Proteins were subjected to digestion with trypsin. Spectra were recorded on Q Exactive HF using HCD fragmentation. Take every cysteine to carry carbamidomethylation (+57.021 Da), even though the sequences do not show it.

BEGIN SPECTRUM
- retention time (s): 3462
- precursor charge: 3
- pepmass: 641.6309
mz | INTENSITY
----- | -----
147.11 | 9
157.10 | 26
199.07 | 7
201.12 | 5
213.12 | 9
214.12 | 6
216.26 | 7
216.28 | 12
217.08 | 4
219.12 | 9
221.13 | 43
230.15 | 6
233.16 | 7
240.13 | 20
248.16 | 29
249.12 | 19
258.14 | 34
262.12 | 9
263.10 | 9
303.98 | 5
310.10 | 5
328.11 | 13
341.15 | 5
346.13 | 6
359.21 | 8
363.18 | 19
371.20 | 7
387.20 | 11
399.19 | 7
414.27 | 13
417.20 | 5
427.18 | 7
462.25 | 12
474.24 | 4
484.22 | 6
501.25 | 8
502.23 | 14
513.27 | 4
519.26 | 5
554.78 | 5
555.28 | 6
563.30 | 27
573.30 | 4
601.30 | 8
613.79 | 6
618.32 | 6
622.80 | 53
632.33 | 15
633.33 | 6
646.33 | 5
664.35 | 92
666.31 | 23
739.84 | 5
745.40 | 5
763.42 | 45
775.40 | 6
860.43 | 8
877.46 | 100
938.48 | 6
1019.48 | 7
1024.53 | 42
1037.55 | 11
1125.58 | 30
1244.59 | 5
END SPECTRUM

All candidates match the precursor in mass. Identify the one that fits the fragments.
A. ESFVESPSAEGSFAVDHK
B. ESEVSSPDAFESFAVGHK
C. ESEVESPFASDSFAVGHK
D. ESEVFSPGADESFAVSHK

Chosen: D (ESEVFSPGADESFAVSHK). Matches among the b and y ions: 6 for A, 5 for B, 7 for C and 10 for D.

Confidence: 0.99
Identified fragments:
ion	m/z
y1	147.11
b2-18	199.07
b2	217.08
b3-18	328.11
b3	346.13
y3	371.20
b4-18	427.18
y12-18^2	613.79
y12^2	622.80
y13^2	666.31
y14^2	739.84
y7	775.40
y9	1019.48
y12	1244.59